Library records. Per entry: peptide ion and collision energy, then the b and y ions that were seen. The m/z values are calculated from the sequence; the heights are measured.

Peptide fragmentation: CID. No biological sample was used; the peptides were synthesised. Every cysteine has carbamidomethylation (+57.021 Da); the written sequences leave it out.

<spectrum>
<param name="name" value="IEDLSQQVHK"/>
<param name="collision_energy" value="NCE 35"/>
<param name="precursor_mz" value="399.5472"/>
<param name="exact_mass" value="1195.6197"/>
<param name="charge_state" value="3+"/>
<mz>142.589 243.134 284.172 358.161 383.240 477.754 511.299 558.277 639.357 686.336 726.389 814.394 839.473 913.463 954.500</mz>
<intensity>1 463 56 77 61 999 75 14 38 6 97 7 6 2 1</intensity>
<annotation>"y2++" "b2" "y2" "b3" "y3" "y8++" "y4" "b5" "y5" "b6" "y6" "b7" "y7" "b8" "y8"</annotation>
</spectrum>

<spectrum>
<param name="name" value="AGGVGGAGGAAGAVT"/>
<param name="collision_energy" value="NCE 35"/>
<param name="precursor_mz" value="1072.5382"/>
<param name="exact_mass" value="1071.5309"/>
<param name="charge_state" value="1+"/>
<mz>342.177 399.199 418.230 470.236 489.267 527.257 546.288 584.279 603.310 655.316 674.347 726.353 731.368 783.374 788.390 854.411 887.458 944.480 953.480 1001.501</mz>
<intensity>1 6 3 5 2 6 7 23 43 80 23 117 29 49 108 360 14 70 999 7</intensity>
<annotation>"b5" "b6" "y5" "b7" "y6" "b8" "y7" "b9" "y8" "b10" "y9" "b11" "y10" "b12" "y11" "b13" "y12" "y13" "b14" "y14"</annotation>
</spectrum>

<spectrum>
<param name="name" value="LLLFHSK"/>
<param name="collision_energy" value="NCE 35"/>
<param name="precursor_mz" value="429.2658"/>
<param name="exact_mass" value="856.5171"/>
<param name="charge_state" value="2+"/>
<mz>147.113 227.175 234.145 316.182 340.259 356.213 371.204 372.724 487.328 518.272 624.387 631.356 711.419 744.440</mz>
<intensity>16 289 31 44 40 5 40 67 5 190 39 999 16 79</intensity>
<annotation>"y1" "b2" "y2" "y5++" "b3" "b6++" "y3" "y6++" "b4" "y4" "b5" "y5" "b6" "y6"</annotation>
</spectrum>

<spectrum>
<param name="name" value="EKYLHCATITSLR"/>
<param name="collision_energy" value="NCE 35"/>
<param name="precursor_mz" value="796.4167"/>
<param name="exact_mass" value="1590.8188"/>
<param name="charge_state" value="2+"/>
<mz>258.145 288.203 375.235 381.229 416.195 421.208 461.245 476.283 502.237 529.774 534.292 586.316 589.367 609.303 667.848 671.351 690.414 709.361 731.895 761.452 831.382 902.419 921.482 1003.467 1058.541 1116.551 1171.625 1217.598 1304.630 1334.688 1417.714</mz>
<intensity>104 12 127 8 30 234 25 188 67 219 180 103 143 58 369 266 193 215 365 577 176 31 999 41 914 81 390 13 25 148 254</intensity>
<annotation>"b2" "y2" "y3" "y7++" "b6++" "b3" "y8++" "y4" "b8++" "y9++" "b4" "y10++" "y5" "b10++" "y11++" "b5" "y6" "b12++" "y12++" "y7" "b6" "b7" "y8" "b8" "y9" "b9" "y10" "b10" "b11" "y11" "b12"</annotation>
</spectrum>

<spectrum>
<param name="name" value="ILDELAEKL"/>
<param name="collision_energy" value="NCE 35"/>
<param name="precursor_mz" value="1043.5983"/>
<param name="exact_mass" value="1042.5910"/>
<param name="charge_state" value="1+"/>
<mz>342.202 389.239 460.277 471.245 573.361 584.329 655.366 702.403 784.409 817.430 912.504 930.514</mz>
<intensity>81 76 255 443 214 206 448 426 999 231 383 284</intensity>
<annotation>"b3" "y3" "y4" "b4" "y5" "b5" "b6" "y6" "b7" "y7" "b8" "y8"</annotation>
</spectrum>

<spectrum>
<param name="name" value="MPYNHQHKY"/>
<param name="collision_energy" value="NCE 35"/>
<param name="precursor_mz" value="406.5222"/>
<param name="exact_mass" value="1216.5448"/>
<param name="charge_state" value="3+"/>
<mz>182.081 224.121 229.101 288.150 310.176 322.136 386.166 392.164 413.701 447.235 454.695 495.233 506.207 518.743 543.759 575.294 643.266 712.353 771.324 826.395 908.383 989.459</mz>
<intensity>6 1 4 4 9 3 9 7 2 7 9 68 1 29 999 4 3 1 1 2 1 1</intensity>
<annotation>"y1" "y3++" "b2" "y4++" "y2" "b5++" "b6++" "b3" "y6++" "y3" "b7++" "y7++" "b4" "b8++" "y8++" "y4" "b5" "y5" "b6" "y6" "b7" "y7"</annotation>
</spectrum>

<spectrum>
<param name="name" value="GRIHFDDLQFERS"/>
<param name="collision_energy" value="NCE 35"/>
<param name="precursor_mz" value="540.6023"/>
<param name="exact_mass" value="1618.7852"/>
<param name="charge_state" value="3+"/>
<mz>196.100 214.130 232.640 262.151 269.635 306.174 327.214 333.664 363.688 390.206 391.194 421.201 464.273 477.743 538.262 541.773 578.767 611.341 615.307 647.297 666.321 679.828 703.839 726.368 757.879 779.405 781.889 841.395 894.432 954.479 1009.458 1082.538 1156.527</mz>
<intensity>2 20 50 166 20 93 24 35 398 24 183 999 661 654 6 1 56 38 166 25 580 69 13 41 21 150 2 154 139 125 70 16 24</intensity>
<annotation>"y3++" "b2" "b4++" "y2" "y4++" "b5++" "b3" "y5++" "b6++" "y6++" "y3" "b7++" "b4" "b8++" "y4" "b9++" "y9++" "b5" "b10++" "y10++" "y5" "b11++" "y11++" "b6" "b12++" "y6" "y12++" "b7" "y7" "b8" "y8" "b9" "y9"</annotation>
</spectrum>